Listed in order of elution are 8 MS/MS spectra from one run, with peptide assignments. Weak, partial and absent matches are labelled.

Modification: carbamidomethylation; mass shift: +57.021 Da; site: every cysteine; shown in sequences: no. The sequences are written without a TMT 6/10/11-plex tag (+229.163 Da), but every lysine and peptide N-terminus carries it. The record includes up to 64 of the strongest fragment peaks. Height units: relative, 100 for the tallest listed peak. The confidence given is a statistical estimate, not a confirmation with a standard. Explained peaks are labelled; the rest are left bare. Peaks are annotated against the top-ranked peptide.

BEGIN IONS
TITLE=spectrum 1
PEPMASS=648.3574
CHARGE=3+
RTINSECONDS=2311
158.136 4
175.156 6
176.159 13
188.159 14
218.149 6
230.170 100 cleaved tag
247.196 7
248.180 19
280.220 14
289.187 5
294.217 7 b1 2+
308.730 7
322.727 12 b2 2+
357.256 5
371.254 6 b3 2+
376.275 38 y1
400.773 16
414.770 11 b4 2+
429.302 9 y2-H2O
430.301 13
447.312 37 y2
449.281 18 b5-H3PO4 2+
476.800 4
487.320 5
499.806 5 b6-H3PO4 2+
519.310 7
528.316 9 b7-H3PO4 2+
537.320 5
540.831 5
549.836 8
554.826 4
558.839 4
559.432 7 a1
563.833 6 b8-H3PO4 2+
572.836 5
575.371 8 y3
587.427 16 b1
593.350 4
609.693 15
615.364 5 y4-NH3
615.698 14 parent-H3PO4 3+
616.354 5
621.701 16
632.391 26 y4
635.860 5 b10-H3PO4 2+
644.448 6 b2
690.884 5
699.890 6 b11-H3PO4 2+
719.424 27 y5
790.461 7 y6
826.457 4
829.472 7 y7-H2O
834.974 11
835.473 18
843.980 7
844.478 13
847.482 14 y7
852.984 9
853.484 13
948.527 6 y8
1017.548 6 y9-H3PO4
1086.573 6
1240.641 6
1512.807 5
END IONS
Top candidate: KGPSS[+79.9663]TGASGQAK
Conf.: fairly high
Other contenders: none close
Modifications: phosphorylation on S5
Error: +0.5 ppm
From protein: SAFB-like transcription modulator (SLTM, Q9NWH9)
Residues: 340-352
Measured neutral mass: 1942.050 Da

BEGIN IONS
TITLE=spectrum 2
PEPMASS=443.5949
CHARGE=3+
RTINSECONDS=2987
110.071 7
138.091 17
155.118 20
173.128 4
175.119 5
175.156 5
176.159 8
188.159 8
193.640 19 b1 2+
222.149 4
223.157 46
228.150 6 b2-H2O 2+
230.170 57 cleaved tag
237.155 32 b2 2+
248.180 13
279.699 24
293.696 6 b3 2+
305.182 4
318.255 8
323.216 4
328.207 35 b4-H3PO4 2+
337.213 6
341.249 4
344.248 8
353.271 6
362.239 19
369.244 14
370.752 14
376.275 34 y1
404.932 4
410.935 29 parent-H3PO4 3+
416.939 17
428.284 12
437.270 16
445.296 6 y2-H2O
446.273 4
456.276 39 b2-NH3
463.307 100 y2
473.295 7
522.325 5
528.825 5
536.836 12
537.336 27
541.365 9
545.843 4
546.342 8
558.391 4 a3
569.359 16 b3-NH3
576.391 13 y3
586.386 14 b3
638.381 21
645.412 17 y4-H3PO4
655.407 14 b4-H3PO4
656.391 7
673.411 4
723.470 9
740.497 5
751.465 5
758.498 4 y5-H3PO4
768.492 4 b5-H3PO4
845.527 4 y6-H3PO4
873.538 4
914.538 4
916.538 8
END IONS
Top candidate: RSLS[+79.9663]ISK
Conf.: fairly high
Other contenders: SRLS[+79.9663]ISK - very low
Modifications: phosphorylation on S4
Error: -0.1 ppm
Measured neutral mass: 1327.763 Da

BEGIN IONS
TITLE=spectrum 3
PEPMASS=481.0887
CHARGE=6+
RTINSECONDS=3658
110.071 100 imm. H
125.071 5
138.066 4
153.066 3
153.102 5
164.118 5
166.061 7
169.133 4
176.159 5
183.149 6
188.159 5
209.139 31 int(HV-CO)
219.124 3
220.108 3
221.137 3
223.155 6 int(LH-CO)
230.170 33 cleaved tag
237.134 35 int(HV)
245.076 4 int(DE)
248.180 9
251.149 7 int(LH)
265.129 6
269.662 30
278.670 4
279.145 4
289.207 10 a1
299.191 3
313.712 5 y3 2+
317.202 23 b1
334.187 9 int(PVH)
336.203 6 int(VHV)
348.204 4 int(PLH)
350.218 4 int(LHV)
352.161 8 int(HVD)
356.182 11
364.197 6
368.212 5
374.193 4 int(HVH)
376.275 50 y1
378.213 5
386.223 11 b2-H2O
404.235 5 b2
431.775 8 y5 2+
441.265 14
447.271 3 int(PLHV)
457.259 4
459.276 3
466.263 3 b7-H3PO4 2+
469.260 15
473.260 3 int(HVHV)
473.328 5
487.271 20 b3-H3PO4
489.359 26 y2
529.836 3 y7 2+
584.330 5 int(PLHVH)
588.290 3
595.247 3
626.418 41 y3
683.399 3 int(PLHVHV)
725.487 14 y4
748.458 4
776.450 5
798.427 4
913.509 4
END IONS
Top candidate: SST[+79.9663]PPLHVHVDENTPVHVHIK
Conf.: fairly high
Other contenders: none close
Modifications: phosphorylation on T3
Error: -5.8 ppm
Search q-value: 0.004
From protein: Isoform 3 of Outer dense fiber protein 2 (ODF2, Q5BJF6-3)
Residues: 5-25
Measured neutral mass: 2880.489 Da

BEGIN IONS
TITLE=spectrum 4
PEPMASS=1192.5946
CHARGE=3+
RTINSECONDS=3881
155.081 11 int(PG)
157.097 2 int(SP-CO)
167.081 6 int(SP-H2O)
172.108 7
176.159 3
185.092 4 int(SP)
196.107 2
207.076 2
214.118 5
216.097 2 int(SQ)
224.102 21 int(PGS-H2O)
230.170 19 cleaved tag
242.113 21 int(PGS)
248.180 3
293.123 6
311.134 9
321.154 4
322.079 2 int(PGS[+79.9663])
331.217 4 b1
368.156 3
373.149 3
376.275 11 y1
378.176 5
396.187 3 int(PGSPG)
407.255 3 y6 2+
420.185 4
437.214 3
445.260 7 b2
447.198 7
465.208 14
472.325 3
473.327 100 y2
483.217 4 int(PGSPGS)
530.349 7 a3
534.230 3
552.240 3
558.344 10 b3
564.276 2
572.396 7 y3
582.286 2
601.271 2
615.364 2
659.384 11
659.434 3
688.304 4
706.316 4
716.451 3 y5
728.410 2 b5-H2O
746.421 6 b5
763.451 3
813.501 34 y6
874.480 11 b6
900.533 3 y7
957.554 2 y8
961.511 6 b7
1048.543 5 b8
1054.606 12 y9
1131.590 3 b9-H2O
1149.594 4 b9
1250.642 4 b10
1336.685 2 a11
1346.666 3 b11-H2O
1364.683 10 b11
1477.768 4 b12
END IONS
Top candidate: TNLTSQSSTTNLPGSPGSPGSPGS[+79.9663]PGSPGSVPK
Conf.: very low
Other contenders: TNLTSQSSTTNLPGSPGSPGS[+79.9663]PGSPGSPGSVPK - very low; TNLTSQSSTTNLPGSPGS[+79.9663]PGSPGSPGSPGSVPK - very low; TNLTSQSSTTNLPGS[+79.9663]PGSPGSPGSPGSPGSVPK - very low
The site of the modification is ambiguous.
From protein: Serine/threonine-protein phosphatase 4 regulatory subunit 3A (PPP4R3A, Q6IN85)
Residues: 754-786
Measured neutral mass: 3574.762 Da

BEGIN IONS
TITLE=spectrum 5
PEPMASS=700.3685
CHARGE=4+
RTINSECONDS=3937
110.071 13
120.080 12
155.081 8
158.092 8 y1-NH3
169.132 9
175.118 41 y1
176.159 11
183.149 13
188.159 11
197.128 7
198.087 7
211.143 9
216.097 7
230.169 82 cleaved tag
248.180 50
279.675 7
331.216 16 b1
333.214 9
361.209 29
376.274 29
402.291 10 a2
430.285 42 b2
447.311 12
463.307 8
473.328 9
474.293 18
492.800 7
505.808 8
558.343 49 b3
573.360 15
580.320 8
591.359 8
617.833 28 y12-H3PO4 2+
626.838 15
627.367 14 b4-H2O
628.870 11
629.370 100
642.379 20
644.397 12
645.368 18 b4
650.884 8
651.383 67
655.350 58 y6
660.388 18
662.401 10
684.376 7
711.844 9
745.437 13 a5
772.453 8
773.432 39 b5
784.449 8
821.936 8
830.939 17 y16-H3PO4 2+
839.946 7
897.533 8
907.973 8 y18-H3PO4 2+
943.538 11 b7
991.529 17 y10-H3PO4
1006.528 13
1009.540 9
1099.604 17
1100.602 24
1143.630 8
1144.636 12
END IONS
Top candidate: TVQSQIGPPLTDSRPLGS[+79.9663]PPNATR
Conf.: medium
Other contenders: TVQSQIGPPLTDS[+79.9663]RPLGSPPNATR - very low; TVQSQIGPPLT[+79.9663]DSRPLGSPPNATR - very low
The site of the modification is ambiguous.
From protein: PHD finger protein 12 (PHF12, Q96QT6)
Residues: 645-668
Measured neutral mass: 2797.445 Da

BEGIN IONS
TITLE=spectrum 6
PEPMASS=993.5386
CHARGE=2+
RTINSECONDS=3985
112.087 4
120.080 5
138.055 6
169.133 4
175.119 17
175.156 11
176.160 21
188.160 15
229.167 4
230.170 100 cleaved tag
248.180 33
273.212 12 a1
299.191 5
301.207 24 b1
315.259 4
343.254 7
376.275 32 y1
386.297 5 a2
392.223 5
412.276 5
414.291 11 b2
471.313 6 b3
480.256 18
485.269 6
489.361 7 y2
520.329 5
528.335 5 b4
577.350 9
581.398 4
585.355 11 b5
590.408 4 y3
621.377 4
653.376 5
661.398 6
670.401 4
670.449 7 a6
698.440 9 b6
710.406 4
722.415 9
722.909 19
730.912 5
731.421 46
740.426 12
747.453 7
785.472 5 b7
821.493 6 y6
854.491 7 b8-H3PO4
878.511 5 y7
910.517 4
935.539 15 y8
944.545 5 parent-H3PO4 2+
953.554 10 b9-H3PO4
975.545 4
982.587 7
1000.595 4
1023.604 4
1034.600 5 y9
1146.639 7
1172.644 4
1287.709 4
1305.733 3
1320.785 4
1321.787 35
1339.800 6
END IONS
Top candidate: AIGGGLSS[+79.9663]VGGGSSTIK
Conf.: fairly high
Other contenders: none close
Modifications: phosphorylation on S8
Error: +1.3 ppm
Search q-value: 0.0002
Measured neutral mass: 1985.063 Da

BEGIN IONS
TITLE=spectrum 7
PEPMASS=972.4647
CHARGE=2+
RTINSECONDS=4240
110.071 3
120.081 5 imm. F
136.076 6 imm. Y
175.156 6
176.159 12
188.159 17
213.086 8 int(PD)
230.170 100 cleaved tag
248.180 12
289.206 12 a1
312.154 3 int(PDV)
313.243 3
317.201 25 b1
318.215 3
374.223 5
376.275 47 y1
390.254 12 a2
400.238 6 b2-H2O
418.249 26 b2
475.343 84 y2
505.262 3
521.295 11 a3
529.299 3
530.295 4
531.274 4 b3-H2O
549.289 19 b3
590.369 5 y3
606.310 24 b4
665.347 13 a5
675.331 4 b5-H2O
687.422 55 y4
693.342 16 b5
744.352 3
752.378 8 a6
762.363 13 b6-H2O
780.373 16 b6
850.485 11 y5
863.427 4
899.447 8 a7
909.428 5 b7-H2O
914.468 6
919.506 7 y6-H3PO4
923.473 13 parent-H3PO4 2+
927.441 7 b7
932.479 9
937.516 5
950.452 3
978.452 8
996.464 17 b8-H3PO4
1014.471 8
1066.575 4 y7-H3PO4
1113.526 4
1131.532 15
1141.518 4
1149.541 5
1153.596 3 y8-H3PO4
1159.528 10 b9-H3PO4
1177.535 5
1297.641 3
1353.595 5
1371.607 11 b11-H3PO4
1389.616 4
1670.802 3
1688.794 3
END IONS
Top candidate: STMGSSFS[+79.9663]YPDVK
Conf.: high
Other contenders: none close
Modifications: phosphorylation on S8
Error: -0.2 ppm
From protein: Keratinocyte differentiation factor 1 (KDF1, Q8NAX2)
Residues: 153-165
Measured neutral mass: 1942.915 Da

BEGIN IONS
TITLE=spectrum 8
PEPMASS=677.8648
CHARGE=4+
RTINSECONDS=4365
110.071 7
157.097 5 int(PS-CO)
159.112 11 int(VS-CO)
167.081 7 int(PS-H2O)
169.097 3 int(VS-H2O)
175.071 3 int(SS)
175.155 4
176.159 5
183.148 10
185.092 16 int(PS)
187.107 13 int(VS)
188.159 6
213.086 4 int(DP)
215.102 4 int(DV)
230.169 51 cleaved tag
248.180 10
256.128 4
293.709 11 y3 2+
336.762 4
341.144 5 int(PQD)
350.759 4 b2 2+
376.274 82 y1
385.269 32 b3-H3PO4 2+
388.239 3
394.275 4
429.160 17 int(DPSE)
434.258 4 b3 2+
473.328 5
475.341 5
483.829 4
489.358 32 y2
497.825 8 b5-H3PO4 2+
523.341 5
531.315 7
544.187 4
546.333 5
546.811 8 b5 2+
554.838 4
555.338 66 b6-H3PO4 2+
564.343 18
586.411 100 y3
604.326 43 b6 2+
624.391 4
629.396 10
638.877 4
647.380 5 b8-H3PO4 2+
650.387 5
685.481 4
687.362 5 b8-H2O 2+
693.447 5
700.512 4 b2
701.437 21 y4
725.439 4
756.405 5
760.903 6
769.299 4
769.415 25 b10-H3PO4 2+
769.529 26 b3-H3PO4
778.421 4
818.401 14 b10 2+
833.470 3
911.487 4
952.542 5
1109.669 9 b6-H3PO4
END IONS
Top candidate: KLS[+79.9663]PQDPSEDVSSVDPLK
Conf.: high
Other contenders: none close
Modifications: phosphorylation on S3
Error: +0.4 ppm
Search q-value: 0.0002
From protein: HCLS1-binding protein 3 (HS1BP3, Q53T59)
Residues: 247-264
Measured neutral mass: 2707.430 Da

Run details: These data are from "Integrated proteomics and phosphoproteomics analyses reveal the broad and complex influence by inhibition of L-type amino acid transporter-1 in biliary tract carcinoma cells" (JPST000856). The specimen is from Homo sapiens. Sample conditions: strain: KKU-213; material: biliary tract cancer cells; extract: IMAC phosphopeptide enrichment. The enzyme used for digestion was trypsin. Note that the instrument was Q Exactive.